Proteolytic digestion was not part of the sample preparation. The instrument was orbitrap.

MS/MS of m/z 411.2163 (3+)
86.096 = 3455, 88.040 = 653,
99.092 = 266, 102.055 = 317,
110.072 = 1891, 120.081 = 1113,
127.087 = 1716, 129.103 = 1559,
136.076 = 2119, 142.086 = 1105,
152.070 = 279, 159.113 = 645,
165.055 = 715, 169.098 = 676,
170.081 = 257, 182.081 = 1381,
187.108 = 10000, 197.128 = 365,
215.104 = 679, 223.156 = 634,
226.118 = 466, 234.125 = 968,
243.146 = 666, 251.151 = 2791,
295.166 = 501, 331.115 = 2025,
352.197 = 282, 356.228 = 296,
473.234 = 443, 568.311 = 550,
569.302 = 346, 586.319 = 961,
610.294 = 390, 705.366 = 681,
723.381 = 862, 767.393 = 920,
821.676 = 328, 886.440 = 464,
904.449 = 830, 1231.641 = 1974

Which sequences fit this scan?
DVIHTENKLY (confidence 99%)

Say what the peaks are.
182.081 = y1, 295.166 = y2, 767.393 = y6, 904.449 = y7, 215.104 = b2, 886.440 = y7-H2O, 88.040 = a1, 187.108 = a2, 223.156 = internal IH-CO, 243.146 = internal NK, 251.151 = internal IH, 352.197 = internal IHT, 356.228 = internal NKL, 473.234 = internal TENK, 86.096 = imm L/I, 102.055 = imm E, 110.072 = imm H, 136.076 = imm Y

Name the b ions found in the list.
b2.